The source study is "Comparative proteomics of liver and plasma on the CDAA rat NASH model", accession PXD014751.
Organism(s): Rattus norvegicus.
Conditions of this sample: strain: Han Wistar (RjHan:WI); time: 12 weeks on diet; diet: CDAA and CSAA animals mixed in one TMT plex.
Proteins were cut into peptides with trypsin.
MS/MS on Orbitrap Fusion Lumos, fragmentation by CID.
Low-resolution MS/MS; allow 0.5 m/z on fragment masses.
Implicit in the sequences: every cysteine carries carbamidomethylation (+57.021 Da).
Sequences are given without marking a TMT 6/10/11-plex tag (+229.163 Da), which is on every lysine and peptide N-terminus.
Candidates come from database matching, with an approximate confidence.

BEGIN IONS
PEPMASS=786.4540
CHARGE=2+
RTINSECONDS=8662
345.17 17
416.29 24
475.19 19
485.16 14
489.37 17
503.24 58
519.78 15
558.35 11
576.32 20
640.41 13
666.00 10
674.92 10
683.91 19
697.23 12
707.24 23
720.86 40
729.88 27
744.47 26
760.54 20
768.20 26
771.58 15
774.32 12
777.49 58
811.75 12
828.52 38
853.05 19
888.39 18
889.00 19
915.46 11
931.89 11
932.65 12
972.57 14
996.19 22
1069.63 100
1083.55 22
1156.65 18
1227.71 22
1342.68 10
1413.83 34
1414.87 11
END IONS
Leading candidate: DASPGSPLEKL (prob. 0.99)
Formula: C64[13C]8H120N14[15N]2O22
Calculated mass: 1570.8972 Da
Intensity explained: 56%
Precursor neutral mass: 1570.893 Da
Termini: one end was not made by the enzyme
Stretches of unproven order: P7-E9
Matched peaks:
345.17,b1
416.29,b2
475.19,a3
485.16,b3-H2O
489.37,y2
503.24,b3
720.86,b10++
744.47,b6
777.49,precursor-H2O++
828.52,y5
915.46,y6
972.57,y7
1069.63,y8
1083.55,b9
1156.65,y9
1227.71,y10